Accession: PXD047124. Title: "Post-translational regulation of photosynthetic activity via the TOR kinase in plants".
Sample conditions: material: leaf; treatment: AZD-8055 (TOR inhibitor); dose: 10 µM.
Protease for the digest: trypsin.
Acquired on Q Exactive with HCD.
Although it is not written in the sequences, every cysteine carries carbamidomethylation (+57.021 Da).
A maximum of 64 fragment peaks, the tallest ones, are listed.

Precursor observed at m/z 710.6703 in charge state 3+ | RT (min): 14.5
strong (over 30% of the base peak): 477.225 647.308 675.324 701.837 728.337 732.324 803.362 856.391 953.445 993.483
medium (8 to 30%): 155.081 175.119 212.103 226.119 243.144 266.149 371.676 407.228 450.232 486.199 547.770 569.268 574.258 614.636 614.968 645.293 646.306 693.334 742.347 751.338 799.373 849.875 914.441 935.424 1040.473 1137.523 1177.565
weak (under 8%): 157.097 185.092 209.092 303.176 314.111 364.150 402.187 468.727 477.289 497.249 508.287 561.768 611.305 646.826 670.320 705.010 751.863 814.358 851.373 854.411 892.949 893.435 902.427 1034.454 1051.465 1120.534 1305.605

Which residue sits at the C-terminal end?
Arginine [R].

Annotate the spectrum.
155.081 -> internal PG | 157.097 -> internal PS-CO | 175.119 -> y1 | 185.092 -> internal PS | 212.103 -> internal PGG | 226.119 -> b2-NH3 | 243.144 -> b2 | 266.149 -> internal PPA | 371.676 -> y7++ | 450.232 -> internal PPAPS | 477.225 -> y10++ | 486.199 -> internal PMGAE | 497.249 -> b10++ | 569.268 -> y12++ | 645.293 -> y6 | 693.334 -> y15-NH3++ | 701.837 -> y15++ | 728.337 -> b7 | 742.347 -> y7 | 799.373 -> y8 | 856.391 -> y9 | 935.424 -> y10-H2O | 953.445 -> y10 | 993.483 -> b10 | 1040.473 -> y11 | 1137.523 -> y12 | 1177.565 -> b12 | 1305.605 -> y14

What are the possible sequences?
NKPMGAEPPAPSPGGPPSGNDR
Estimated probability: 99%

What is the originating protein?
RNA helicase (LOC104220496, A0A1U7W4Y3, Nicotiana sylvestris), residues 41 to 62.

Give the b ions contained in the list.
b2, b7, b10 and b12.

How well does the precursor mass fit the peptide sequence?
That is an error of -3.3 ppm, since the calculated m/z is 710.6726.

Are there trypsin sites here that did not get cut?
No missed sites.